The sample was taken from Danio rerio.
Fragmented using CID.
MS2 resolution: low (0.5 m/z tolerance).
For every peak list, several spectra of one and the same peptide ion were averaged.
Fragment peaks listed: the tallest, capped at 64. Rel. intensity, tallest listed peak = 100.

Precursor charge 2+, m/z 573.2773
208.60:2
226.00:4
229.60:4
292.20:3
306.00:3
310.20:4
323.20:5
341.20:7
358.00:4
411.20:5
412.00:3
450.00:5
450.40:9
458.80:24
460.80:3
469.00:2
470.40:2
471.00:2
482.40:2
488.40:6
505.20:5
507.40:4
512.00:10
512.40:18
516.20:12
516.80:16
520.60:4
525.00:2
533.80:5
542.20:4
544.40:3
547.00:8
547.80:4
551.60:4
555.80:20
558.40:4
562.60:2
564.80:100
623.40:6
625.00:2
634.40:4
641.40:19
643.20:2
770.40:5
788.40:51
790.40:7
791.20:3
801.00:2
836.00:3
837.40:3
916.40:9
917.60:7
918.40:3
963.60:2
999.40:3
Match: NDKFETTYK, 99%
Elemental formula: C51H76N12O18 | Explained intensity: 38% | Bond coverage: 8 of 8
Peaks accounted for: 310.20 y2, 411.20 y3, 512.40 y4, 641.40 y5, 788.40 y6, 916.40 y7, 458.80 y7^2+, 516.20 y8^2+, 505.20 b4, 634.40 b5, 999.40 b8, 292.20 y2-18, 623.40 y5-18, 770.40 y6-18, 341.20 b3-17